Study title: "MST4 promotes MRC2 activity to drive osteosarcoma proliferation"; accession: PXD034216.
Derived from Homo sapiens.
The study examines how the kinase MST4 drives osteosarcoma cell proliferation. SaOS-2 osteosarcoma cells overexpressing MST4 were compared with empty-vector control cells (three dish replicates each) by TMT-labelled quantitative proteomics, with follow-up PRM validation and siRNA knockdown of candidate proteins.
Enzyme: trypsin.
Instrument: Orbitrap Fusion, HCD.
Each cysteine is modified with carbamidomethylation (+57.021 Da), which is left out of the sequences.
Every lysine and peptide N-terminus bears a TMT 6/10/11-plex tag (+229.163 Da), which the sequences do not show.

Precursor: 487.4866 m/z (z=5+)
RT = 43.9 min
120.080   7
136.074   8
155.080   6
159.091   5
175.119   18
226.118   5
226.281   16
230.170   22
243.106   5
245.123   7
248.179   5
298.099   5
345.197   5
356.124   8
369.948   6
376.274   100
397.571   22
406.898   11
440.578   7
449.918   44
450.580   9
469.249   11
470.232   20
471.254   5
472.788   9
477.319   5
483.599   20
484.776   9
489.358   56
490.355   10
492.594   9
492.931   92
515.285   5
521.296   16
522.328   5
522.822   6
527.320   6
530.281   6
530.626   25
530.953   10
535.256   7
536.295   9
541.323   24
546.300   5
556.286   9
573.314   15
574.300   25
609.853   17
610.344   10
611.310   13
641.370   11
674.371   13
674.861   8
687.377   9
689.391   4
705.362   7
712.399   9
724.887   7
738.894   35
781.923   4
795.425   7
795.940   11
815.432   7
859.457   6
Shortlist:
1. EHDKLHEEIQNLIK (firm, 99%)
Mods: only the fixed ones
Precursor mass error: -1.2 ppm
Backbone bonds with an ion: 9 of 13
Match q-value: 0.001
Species: Homo sapiens
Order not shown by the fragments: E1-K4, N11-L12
Peak assignments:
- 376.27: y1 +K
- 489.36: y2 +I
- 484.78: b4²⁺
- 541.32: b5²⁺ +L
- 609.85: b6²⁺ +H
- 406.90: b6³⁺
- 674.37: b7²⁺ +E
- 449.92: b7³⁺
- 738.89: b8²⁺ +E
- 492.93: b8³⁺
- 795.43: b9²⁺ +I
- 530.63: b9³⁺
- 859.46: b10²⁺ +Q
- 573.31: b10³⁺
- 243.11: int QN
- 230.17: whole tag